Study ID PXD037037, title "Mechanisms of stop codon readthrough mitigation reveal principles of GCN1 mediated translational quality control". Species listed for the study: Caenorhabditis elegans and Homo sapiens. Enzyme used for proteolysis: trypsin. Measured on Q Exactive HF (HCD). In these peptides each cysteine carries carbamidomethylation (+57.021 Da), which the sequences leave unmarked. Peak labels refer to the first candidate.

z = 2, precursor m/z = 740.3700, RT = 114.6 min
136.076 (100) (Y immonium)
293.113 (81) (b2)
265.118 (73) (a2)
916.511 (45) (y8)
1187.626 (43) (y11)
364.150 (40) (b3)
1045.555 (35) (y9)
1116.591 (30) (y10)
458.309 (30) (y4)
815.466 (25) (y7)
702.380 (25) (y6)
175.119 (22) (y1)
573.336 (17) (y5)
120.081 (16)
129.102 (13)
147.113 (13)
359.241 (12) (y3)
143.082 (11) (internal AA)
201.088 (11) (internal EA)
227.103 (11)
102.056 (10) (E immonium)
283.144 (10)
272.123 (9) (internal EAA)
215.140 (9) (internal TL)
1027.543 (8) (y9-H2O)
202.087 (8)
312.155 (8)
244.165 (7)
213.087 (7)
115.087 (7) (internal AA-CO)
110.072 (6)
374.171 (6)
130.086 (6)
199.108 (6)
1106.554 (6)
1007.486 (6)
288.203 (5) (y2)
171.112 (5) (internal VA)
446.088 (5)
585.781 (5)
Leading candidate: YEAAETLEDVALR
How sure: almost certain, 99%
Mods: none; Formula: C64H102N16O24; Theoretical neutral mass: 1478.7253 Da; Intensity explained: 82%; Protein match: Kinesin light chain (klc-2, P46822); Species: Caenorhabditis elegans; Order taken from the database: Y1-E2